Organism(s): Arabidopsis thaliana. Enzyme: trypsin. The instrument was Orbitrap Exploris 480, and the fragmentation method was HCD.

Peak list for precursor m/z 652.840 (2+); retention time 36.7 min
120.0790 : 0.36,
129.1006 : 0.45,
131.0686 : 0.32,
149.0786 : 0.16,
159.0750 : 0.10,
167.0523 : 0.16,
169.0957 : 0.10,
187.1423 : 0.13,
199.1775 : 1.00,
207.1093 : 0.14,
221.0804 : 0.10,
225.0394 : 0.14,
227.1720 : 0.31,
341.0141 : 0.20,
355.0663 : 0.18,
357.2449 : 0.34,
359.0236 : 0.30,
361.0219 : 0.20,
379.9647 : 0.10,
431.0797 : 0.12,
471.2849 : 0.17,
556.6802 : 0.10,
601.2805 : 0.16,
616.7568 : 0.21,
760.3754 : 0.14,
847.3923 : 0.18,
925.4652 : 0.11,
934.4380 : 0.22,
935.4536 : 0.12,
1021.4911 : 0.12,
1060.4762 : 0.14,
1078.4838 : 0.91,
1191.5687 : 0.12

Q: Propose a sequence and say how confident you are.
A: LLGSSSSSDNPLK, near certain, 99%

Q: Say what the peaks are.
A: 129.1006 (y1-H2O), 199.1775 (a2), 227.1720 (b2), 357.2449 (y3), 471.2849 (y4), 760.3754 (y7), 847.3923 (y8), 934.4380 (y9), 1060.4762 (y11-H2O), 1078.4838 (y11), 1191.5687 (y12)

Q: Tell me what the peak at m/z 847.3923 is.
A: m/z 847.3923 is due to y8, that is, the last 8 residues (SSSDNPLK), charge 1+.

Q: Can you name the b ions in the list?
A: b2.

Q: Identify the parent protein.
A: Two-component response regulator-like APRR3 (APRR3, Q9LVG4), residues 418 to 430; it is shared, with other genes numbering 4.